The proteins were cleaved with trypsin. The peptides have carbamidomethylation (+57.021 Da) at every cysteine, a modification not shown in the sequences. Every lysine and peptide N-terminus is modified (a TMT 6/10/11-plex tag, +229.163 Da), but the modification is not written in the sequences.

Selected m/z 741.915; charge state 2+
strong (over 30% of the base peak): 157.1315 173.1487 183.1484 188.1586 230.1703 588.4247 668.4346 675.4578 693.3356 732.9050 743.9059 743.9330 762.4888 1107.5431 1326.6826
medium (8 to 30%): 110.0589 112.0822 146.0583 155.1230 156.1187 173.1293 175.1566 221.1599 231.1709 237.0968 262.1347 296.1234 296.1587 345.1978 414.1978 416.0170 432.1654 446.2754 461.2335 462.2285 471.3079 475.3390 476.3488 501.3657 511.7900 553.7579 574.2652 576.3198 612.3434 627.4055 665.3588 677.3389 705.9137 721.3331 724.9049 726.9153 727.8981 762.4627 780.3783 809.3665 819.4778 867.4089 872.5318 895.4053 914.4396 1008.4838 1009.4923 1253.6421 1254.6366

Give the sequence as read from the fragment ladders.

Precursor m/z = 741.915, charge = 2+, neutral mass = 1481.815 Da.

Beginning at water plus a proton (19.018), read the y ions from the C-terminus:
y2 475.3390: +456.3212 = maybe K(+229.16) + V; order not shown
y3 588.4247: +113.0857 = L/I
y4 675.4578: +87.0331 = S
y5 762.4888: +87.0310 = S
Spacing between the final y ion and MH+: 720.33 = an unread stretch

Here is the b series, read from the N-terminus and starting from a proton (1.007):
b1 345.1978: +344.1905 = D with the terminal +229.16
b3 574.2652: +229.0674 = maybe D + N; order not shown
b4 721.3331: +147.0679 = F
b6 895.4053: +174.0722 = possibly S + S
b7 1008.4838: +113.0785 = L/I
b8 1107.5431: +99.0593 = V
Subtracting water and the last b ion from MH+: 357.27 = K(+229.16)

That gives D[gap 229.0674]FSSLVK; these steps do not settle the rest. Leu and Ile weigh the same, so both are written L.

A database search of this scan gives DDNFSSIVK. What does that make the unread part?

229.0674 = DN (calculated 229.070)
The whole peptide comes to 1481.813 Da, against 1481.815 measured.

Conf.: 0.99
Ion assignments: 475.3390 -> y(2), 588.4247 -> y(3), 675.4578 -> y(4), 762.4888 -> y(5), 345.1978 -> b(1), 574.2652 -> b(3), 721.3331 -> b(4), 895.4053 -> b(6), 1008.4838 -> b(7), 1107.5431 -> b(8), 446.2754 -> y(6)-H2O++, 693.3356 -> a(4), 732.9050 -> parent-H2O++, 230.1703 -> cleaved tag, 231.1709 -> cleaved tag M+1, 1009.4923 -> b(7) M+1